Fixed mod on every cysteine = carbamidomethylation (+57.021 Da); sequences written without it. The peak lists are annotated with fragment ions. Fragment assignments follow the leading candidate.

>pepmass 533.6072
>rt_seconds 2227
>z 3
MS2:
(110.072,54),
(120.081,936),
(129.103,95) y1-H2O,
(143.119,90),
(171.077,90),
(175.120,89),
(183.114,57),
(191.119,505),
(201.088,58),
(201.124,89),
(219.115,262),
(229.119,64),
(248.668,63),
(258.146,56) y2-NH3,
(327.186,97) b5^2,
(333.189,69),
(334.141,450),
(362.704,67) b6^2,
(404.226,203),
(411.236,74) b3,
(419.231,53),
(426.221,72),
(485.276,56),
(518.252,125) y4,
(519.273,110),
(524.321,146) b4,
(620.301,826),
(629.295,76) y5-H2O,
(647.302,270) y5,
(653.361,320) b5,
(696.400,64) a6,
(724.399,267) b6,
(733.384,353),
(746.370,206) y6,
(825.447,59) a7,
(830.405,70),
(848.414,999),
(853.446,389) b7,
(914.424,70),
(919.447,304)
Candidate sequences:
#1 [+26.0157]-VRELEAEVENEQK (confidence 0.65)

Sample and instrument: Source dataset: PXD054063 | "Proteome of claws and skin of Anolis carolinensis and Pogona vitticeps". The study's record names Anolis carolinensis and Pogona vitticeps. The study tests whether genes linked to claws (hair keratin homologs and epidermal differentiation complex genes EDYM1 and EDCCs) are expressed as proteins in lizard claws. Claws or claw-bearing toes and skin of the green anole and bearded dragon were compared by shotgun proteomics. Sample details: material: back skin. Proteins were cut into peptides with trypsin. Acquisition details: instrument Orbitrap Exploris 480, fragmentation HCD.